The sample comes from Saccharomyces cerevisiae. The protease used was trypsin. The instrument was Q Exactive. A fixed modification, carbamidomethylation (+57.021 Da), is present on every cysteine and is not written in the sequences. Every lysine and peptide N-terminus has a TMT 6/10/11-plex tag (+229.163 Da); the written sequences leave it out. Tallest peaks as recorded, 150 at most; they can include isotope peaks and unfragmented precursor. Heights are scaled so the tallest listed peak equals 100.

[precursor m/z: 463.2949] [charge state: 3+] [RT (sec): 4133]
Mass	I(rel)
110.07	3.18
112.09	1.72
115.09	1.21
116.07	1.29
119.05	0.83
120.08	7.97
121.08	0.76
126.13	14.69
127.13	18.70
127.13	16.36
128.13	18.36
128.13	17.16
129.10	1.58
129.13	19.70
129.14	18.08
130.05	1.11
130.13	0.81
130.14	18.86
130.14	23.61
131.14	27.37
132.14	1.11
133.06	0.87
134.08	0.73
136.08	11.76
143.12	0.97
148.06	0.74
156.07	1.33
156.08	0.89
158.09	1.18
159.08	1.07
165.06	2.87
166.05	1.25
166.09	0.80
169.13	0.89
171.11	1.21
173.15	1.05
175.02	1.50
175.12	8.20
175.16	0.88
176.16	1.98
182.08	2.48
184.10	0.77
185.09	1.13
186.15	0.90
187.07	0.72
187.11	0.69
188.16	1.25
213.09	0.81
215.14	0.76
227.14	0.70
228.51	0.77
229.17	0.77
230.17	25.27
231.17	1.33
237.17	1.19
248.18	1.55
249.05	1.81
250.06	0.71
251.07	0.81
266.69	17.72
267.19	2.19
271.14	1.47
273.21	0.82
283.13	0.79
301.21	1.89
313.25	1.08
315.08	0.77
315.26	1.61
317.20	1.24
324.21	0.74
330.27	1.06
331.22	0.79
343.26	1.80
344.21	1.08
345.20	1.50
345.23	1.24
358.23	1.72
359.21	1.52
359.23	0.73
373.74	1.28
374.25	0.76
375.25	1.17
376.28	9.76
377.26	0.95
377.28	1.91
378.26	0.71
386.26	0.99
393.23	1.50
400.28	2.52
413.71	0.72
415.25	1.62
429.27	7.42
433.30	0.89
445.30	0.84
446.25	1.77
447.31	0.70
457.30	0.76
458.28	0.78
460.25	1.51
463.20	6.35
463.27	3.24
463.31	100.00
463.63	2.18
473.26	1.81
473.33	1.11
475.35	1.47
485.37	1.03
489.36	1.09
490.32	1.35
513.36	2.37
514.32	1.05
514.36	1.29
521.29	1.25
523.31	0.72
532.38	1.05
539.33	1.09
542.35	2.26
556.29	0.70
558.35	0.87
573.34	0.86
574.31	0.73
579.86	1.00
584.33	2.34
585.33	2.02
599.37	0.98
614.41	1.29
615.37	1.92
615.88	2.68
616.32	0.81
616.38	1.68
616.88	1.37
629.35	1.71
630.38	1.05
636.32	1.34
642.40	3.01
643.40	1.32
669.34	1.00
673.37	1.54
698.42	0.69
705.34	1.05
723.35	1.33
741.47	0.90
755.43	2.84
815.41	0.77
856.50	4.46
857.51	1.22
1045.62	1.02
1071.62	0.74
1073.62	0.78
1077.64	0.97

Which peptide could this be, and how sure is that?
IGLEVDKR
Assignment confidence: 99%

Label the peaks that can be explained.
112.09 imm R-NH3
126.13 tag reporter
127.13 tag reporter
127.13 tag reporter
128.13 tag reporter
128.13 tag reporter
129.13 tag reporter
129.14 tag reporter
130.13 tag reporter
130.14 tag reporter
130.14 tag reporter
131.14 tag reporter
132.14 tag reporter M+1
158.09 y1-NH3
175.12 y1
230.17 intact tag
231.17 intact tag M+1
266.69 y2 2+
267.19 y2 2+ M+1
315.26 a1
324.21 y3 2+
343.26 b1
373.74 y4 2+
400.28 b2
485.37 a3
513.36 b3
523.31 y7 2+
532.38 y2
614.41 a4
630.38 y3-NH3
642.40 b4
643.40 b4 M+1
741.47 b5
856.50 b6
857.51 b6 M+1
1045.62 y7